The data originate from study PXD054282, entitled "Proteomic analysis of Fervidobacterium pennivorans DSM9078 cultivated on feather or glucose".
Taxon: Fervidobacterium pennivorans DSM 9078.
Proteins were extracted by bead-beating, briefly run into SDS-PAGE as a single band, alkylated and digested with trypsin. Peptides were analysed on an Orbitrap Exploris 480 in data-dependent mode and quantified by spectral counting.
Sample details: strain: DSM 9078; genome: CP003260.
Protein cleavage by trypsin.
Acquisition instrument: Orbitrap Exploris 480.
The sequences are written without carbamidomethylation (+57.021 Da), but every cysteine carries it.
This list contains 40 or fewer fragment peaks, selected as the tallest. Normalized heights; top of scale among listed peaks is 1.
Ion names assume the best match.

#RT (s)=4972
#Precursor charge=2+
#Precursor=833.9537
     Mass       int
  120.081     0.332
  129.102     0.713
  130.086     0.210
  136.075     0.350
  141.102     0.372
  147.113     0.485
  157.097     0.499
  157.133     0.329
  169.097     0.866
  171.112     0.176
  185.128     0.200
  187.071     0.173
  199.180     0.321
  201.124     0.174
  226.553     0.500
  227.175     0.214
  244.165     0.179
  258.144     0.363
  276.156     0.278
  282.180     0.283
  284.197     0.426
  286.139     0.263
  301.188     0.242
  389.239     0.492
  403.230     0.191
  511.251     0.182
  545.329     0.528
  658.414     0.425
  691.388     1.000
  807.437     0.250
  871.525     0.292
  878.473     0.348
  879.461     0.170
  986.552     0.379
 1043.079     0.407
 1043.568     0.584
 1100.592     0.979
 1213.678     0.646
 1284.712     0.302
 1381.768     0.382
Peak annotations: 691.39 y13++, 1100.59 y10, 169.10 int(PA), 129.10 a2, 1213.68 y11, 545.33 y5, 157.10 b2, 389.24 y3, 147.11 y1, 658.41 y6, 1381.77 y13, 986.55 y9, 141.10 int(PA-CO), 258.14 a3, 157.13 int(AL-CO), 1284.71 y12, 871.53 y8, 282.18 int(PAL), 276.16 y2, 286.14 b3, 130.09 y1-NH3, 185.13 int(AL), 511.25 int(PALND), 171.11 int(LG), 187.07 int(GE)
Proposed peptides:
- VGEPALNDNVLGVLEK (prob. 0.99)
Calculated mass: 1665.8938 Da | Precursor mass error: -0.5 ppm | Share of listed intensity explained: 70% | From protein: Fe-S-cluster redox enzyme (Ferpe_0087, H9U9Q6) | Taxon: Fervidobacterium pennivorans | Neutral mass: 1665.893 Da